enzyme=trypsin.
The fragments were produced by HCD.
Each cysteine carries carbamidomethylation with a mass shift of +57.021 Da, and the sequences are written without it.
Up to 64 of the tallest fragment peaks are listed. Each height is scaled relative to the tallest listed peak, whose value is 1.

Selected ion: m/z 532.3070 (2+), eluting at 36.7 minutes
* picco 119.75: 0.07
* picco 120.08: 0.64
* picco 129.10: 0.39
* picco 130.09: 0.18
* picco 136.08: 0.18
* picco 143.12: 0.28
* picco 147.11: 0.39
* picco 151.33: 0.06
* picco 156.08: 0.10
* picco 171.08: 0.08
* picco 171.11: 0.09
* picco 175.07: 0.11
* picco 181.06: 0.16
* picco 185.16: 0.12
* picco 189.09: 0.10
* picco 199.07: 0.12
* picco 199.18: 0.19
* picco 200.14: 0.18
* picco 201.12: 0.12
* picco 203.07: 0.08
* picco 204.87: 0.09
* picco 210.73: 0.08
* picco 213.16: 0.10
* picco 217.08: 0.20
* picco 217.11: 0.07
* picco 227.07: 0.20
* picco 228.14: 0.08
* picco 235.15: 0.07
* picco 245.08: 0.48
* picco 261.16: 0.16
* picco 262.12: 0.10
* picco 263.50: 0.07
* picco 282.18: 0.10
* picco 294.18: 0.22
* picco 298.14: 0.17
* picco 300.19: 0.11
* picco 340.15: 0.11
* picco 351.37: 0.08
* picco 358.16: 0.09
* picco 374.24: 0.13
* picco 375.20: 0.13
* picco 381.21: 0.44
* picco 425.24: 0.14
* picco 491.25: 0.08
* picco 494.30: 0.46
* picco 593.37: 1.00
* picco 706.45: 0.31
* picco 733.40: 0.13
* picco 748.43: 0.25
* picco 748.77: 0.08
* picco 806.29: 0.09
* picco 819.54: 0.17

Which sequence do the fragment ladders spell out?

Precursor m/z 532.3070 at 2+ works out to 1062.599 Da neutral mass.

Start at 19.018 (water plus a proton) and follow the y series from the C-terminus:
y1 147.11: +128.09 = K
y2 294.18: +147.07 = F
y3 381.21: +87.03 = S
y4 494.30: +113.09 = L/I
y5 593.37: +99.07 = V
y6 706.45: +113.08 = L/I
y7 819.54: +113.09 = L/I
The whole peptide (MH+) lies 244.07 above the last y ion, matching maybe D + E; order not shown

b-ion series, N-terminus onward, starting at 1.007 (a proton):
b2 245.08: +244.07 = maybe D + E, or M(+15.99) + P; order not shown
b3 358.16: +113.08 = L/I

Putting the steps together: [244.07 Da]LLVLSFK. This is not a full sequence. L stands for leucine or isoleucine, which have the same mass.

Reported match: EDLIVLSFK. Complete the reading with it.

ED weighs 244.070, for the gap of 244.07.
Calculated mass 1062.596 Da; observed 1062.599 Da.

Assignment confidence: almost certain, 99%
Explained peaks:
ion	m/z
F immonium	120.08
y1-H2O	129.10
y1-NH3	130.09
y1	147.11
internal-IV-CO	185.16
internal-LS	201.12
internal-IV	213.16
a2	217.08
b2-H2O	227.07
b2	245.08
internal-VLS-H2O	282.18
y2	294.18
internal-VLS	300.19
b3-H2O	340.15
b3	358.16
y3	381.21
y4	494.30
y5	593.37
y6	706.45
y7	819.54